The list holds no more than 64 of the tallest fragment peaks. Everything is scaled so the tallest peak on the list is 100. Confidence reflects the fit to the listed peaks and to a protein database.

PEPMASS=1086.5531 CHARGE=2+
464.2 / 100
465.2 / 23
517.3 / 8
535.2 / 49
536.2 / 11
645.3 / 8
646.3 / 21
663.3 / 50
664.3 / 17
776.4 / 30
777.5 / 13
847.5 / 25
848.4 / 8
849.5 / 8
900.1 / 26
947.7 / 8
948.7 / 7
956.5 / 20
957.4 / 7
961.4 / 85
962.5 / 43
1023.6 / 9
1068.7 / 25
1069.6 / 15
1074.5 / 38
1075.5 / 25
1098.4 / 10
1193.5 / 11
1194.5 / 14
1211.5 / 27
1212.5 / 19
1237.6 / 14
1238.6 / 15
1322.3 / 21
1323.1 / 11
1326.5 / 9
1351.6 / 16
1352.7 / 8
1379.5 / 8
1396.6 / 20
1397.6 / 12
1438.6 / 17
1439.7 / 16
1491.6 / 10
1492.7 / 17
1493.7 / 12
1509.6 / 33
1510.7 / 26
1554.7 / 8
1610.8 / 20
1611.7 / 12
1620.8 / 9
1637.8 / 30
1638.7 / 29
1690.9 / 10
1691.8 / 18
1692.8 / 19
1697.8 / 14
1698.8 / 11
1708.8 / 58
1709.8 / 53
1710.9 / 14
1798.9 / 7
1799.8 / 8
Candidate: IFITSGDSNYINAIQAPGYK
Conf.: firm
Competing matches: none found
PTMs: none; Formula: C99H150N24O31; Calculated mass: 2171.0899 Da; Mass error: +0.8 ppm; Matched intensity: 87%; Bond coverage: 14 of 19
Peak assignments: [(464.2, "y4+"), (535.2, "y5+ +A"), (663.3, "y6+ +Q"), (776.4, "y7+ +I"), (847.5, "y8+ +A"), (961.4, "y9+ +N"), (1074.5, "y10+ +I"), (1237.6, "y11+ +Y"), (1351.6, "y12+ +N"), (1438.6, "y13+ +S"), (1610.8, "y15+ +GD"), (1697.8, "y16+ +S"), (849.5, "y16++"), (1798.9, "y17+ +T"), (900.1, "y17++"), (956.5, "y18++ +I"), (1098.4, "b10+"), (1211.5, "b11+ +I"), (1396.6, "b13+ +NA"), (1509.6, "b14+ +I"), (1637.8, "b15+ +Q"), (1708.8, "b16+ +A"), (517.3, "y5-H2O+"), (645.3, "y6-H2O+"), (646.3, "y6-NH3+"), (1193.5, "b11-H2O+"), (1194.5, "b11-NH3+"), (1379.5, "b13-NH3+"), (1491.6, "b14-H2O+"), (1492.7, "b14-NH3+"), (1620.8, "b15-NH3+"), (1691.8, "b16-NH3+"), (465.2, "y4+ isotope"), (536.2, "y5+ isotope"), (664.3, "y6+ isotope"), (848.4, "y8+ isotope"), (962.5, "y9+ isotope"), (1075.5, "y10+ isotope"), (1212.5, "b11+ isotope"), (1352.7, "y12+ isotope"), (1397.6, "b13+ isotope"), (1439.7, "y13+ isotope"), (1493.7, "b14-NH3+ isotope"), (1510.7, "b14+ isotope"), (1611.7, "y15+ isotope"), (1638.7, "b15+ isotope"), (1692.8, "b16-NH3+ isotope"), (1698.8, "y16+ isotope"), (1709.8, "b16+ isotope"), (1799.8, "y17+ isotope")]

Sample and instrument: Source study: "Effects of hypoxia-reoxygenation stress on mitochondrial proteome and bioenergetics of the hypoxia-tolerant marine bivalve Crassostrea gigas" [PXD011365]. Species sampled: Magallana gigas. Protease for the digest: trypsin. Expect fragment mass errors of up to 0.5 m/z.